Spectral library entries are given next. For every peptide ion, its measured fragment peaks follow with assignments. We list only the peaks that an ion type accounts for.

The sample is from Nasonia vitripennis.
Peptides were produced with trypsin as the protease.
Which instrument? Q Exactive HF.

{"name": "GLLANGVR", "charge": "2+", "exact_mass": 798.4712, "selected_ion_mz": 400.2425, "peaks": [[72.081, 49, "imm. V"], [86.097, 999, "imm. L/I"], [143.118, 628, "a2"], [157.133, 122, "int LA-CO"], [171.112, 224, "b2"], [175.119, 102, "y1"], [185.128, 102, "int LA"], [199.180, 135, "int LL-CO"], [227.174, 39, "int LL"], [284.196, 73, "b3"], [315.188, 27, "y6++"], [331.207, 65, "y3"], [428.224, 30, "y4-NH3"], [445.250, 263, "y4"], [499.261, 14, "y5-NH3"], [516.287, 480, "y5"], [629.371, 236, "y6"]]}
Confidence: high, 99%

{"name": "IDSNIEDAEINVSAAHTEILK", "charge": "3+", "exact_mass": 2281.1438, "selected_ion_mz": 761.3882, "peaks": [[201.124, 309, "a2"], [229.117, 507, "b2"], [260.195, 170, "y2"], [316.112, 137, "int EDA"], [316.148, 157, "b3"], [430.190, 498, "b4"], [445.151, 163, "int EDAE"], [648.362, 144, "y12++"], [740.429, 172, "y6"], [805.908, 147, "y15++"], [811.456, 201, "y7"], [870.430, 259, "y16++"], [969.539, 999, "y9"], [1068.595, 393, "y10"], [1182.640, 703, "y11"], [1295.716, 165, "y12"]]}
Confidence: high, 99%

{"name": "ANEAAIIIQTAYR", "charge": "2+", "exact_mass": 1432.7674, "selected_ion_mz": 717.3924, "peaks": [[101.071, 148, "imm. Q"], [136.075, 455, "imm. Y"], [169.060, 139, "b2-NH3"], [173.092, 265, "int TA"], [175.119, 359, "y1"], [186.087, 359, "b2"], [199.180, 149, "int II-CO"], [216.098, 266, "int NE-CO"], [227.175, 151, "int II"], [244.093, 117, "int NE"], [298.102, 184, "b3-NH3"], [315.129, 389, "b3"], [369.137, 293, "b4-NH3"], [386.166, 304, "b4"], [440.175, 229, "b5-NH3"], [457.198, 252, "b5"], [510.265, 140, "y4"], [553.260, 135, "b6-NH3"], [570.289, 184, "b6"], [638.322, 275, "y5"], [751.409, 590, "y6"], [864.493, 999, "y7"], [977.580, 740, "y8"], [1048.617, 518, "y9"], [1119.658, 252, "y10"], [1248.678, 59, "y11"]]}
Confidence: high, 99%

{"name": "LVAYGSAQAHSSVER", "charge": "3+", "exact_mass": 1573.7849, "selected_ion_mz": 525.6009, "peaks": [[110.071, 136, "imm. H"], [136.076, 240, "imm. Y"], [175.119, 156, "y1"], [185.164, 999, "a2"], [207.113, 235, "int AY-CO"], [213.159, 434, "b2"], [225.098, 70, "int HS"], [235.106, 92, "int AY"], [284.197, 100, "b3"], [292.129, 49, "int AYG"], [490.261, 82, "y4"], [492.747, 92, "y9++"], [536.261, 96, "y10++"], [555.769, 55, "y11-H2O++"], [556.260, 57, "y11-NH3++"], [564.772, 319, "y11++"], [577.292, 243, "y5"], [646.304, 293, "y12++"], [672.818, 61, "y13-H2O++"], [681.822, 455, "y13++"], [714.351, 348, "y6"], [785.389, 290, "y7"], [913.450, 162, "y8"], [984.491, 91, "y9"], [1128.537, 145, "y11"]]}
Confidence: high, 99%

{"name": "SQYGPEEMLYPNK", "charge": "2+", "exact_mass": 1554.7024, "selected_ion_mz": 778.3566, "peaks": [[129.102, 481, "y1-H2O"], [130.086, 67, "y1-NH3"], [136.075, 442, "imm. Y"], [147.112, 203, "y1"], [199.071, 128, "b2-NH3"], [212.102, 141, "int PN"], [216.097, 999, "b2"], [227.102, 51, "int PE"], [261.156, 73, "y2"], [341.180, 48, "y3-NH3"], [356.145, 44, "int PEE"], [358.208, 912, "y3"], [379.159, 145, "b3"], [419.151, 40, "b4-NH3"], [521.275, 256, "y4"], [560.767, 148, "y9++"], [634.350, 61, "y5"], [670.817, 42, "y11++"], [763.331, 68, "int PEEMLY"], [765.392, 77, "y6"], [894.434, 74, "y7"], [1120.526, 262, "y9"], [1177.551, 479, "y10"], [1340.622, 376, "y11"]]}
Confidence: high, 99%